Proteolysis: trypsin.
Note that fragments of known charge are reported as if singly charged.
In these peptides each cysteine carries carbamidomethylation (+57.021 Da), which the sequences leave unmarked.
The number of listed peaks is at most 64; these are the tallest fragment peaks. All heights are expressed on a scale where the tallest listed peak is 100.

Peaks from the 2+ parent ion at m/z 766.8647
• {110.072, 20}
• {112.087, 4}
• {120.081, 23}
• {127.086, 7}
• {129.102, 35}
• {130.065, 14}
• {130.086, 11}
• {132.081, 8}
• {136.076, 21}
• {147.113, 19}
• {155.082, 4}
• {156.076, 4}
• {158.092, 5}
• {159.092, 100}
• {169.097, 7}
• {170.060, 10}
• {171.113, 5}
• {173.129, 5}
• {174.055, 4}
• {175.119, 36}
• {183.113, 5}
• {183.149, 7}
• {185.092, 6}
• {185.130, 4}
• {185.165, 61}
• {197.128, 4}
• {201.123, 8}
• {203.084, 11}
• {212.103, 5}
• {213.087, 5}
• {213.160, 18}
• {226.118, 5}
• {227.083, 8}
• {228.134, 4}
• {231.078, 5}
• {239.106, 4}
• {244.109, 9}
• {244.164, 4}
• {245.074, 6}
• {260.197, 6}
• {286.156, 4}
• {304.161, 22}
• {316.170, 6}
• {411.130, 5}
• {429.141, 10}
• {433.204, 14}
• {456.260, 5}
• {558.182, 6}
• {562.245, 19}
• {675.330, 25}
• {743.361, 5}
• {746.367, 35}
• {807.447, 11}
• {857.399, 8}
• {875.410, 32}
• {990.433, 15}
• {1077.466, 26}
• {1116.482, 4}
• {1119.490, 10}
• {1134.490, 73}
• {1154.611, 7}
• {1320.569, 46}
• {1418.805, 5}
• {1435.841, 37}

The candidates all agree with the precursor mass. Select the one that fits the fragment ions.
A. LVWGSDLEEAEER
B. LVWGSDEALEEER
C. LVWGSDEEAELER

Best fit: B
Matched b and y ions: 10 for A, 13 for B and 11 for C.

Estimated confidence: firm
Peak labels:
immonium R-NH3	112.087
y1-NH3	158.092
immonium W	159.092
y1	175.119
internal AL	185.130
a2	185.165
b2	213.160
internal WG	244.109
internal DE	245.074
internal VW	286.156
y2	304.161
y3	433.204
b4	456.260
y4	562.245
y5	675.330
y6	746.367
y7-H2O	857.399
y7	875.410
y8	990.433
y9	1077.466
y10-H2O	1116.482
y10	1134.490
y11	1320.569